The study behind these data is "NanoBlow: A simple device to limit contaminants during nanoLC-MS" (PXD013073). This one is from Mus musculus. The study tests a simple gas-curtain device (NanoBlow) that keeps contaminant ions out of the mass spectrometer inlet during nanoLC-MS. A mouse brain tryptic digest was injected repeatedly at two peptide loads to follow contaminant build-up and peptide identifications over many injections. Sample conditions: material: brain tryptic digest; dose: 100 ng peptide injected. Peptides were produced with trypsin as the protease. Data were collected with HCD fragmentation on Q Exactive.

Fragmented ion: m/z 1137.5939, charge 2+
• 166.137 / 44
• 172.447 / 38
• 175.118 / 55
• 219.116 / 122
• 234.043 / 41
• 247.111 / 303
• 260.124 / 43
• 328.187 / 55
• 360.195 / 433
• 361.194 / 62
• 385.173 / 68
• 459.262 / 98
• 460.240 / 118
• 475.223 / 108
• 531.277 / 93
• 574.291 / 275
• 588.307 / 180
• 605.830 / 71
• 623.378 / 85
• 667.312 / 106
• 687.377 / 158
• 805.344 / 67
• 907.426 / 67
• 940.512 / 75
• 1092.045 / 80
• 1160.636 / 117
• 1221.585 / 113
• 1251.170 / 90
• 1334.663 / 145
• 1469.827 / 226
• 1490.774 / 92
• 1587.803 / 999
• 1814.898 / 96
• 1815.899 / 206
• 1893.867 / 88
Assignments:
- 460.240: y4
- 531.277: y5 +A
- 907.426: y9
- 1221.585: y12 +NTV
- 1334.663: y13 +I
- 1587.803: y16 +PGV
- 1815.899: y18 +DL
- 247.111: b2 +M[Oxidation]V
- 360.195: b3 +L
- 459.262: b4 +V
- 574.291: b5 +D
- 687.377: b6 +L
- 940.512: b9 +PGV
- 623.378: b6-64
- 219.116: a2
- 328.187: int LVD
- 385.173: int APDT
Peptide call: M[Oxidation]VLVDLPGVINTVTSGMAPDTK (0.99)
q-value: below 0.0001
Precursor neutral mass: 2273.173 Da
Order taken from the database: M1-V2, P7-V9, N11-V13, T14-M17, P19-K22